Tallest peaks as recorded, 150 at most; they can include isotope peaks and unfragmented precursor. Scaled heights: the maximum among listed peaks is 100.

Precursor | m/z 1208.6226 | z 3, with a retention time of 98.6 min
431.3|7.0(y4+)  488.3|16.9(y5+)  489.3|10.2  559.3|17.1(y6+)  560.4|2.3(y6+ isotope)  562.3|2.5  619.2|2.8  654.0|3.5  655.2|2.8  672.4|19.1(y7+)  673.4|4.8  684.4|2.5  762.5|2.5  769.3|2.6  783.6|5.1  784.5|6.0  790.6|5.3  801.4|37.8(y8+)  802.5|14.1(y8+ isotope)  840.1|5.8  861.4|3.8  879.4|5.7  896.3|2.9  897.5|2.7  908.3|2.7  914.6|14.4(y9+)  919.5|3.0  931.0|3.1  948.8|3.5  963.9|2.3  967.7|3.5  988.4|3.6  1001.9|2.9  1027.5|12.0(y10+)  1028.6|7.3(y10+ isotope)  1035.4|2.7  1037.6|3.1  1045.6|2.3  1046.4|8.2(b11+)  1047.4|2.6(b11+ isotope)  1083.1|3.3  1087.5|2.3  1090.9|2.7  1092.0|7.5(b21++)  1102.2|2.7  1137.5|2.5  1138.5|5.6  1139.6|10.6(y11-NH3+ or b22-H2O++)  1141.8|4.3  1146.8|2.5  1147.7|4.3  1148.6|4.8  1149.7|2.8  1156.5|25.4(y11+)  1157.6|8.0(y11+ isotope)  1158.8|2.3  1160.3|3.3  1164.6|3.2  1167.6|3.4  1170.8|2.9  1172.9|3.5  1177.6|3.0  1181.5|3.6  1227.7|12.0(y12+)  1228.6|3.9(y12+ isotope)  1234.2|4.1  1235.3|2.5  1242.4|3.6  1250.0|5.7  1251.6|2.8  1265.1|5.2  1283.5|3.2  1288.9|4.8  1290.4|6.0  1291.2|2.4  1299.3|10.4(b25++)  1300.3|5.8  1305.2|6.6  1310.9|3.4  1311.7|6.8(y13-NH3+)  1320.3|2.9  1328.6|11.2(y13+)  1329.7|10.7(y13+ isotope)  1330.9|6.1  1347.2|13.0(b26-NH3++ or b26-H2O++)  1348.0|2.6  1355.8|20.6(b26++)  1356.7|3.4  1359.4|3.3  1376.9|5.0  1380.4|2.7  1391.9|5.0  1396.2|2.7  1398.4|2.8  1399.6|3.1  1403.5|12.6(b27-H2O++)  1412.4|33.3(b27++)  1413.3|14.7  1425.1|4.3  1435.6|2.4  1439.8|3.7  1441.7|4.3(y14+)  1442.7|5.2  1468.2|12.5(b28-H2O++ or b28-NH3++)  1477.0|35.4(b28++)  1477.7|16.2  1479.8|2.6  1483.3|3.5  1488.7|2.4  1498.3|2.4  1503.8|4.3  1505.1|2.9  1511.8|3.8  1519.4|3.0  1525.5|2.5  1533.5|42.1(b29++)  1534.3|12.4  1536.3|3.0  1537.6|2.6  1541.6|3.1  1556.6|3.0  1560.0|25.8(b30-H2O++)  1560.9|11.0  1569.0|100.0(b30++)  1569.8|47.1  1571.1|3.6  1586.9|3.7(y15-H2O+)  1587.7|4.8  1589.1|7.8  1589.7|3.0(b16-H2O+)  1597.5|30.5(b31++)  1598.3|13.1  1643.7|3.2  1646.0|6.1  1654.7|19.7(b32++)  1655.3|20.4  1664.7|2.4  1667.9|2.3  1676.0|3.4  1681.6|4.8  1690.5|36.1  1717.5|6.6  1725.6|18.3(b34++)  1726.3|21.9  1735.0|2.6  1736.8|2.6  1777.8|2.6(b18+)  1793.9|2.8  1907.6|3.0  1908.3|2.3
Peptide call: GNYAERVGAGAPVYMAAVLEYLTAEILELAGNAAR
Conf.: 0.99
Modifications: none
Error: +0.2 ppm
Share of listed intensity explained: 53%
Backbone bonds with an ion: 15 of 34
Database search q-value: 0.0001
Observed mass: 3622.846 Da
Order taken from the database: G1-A11, P12-V18, L19-Y21

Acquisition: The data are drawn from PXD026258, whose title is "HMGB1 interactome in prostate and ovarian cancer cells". The sample under study is from Homo sapiens. Sample conditions: material: cancer cells. The digesting enzyme was trypsin. Recorded with CID fragmentation (instrument: LTQ Orbitrap Velos). Fragment masses are of low resolution, good to about 0.5 m/z.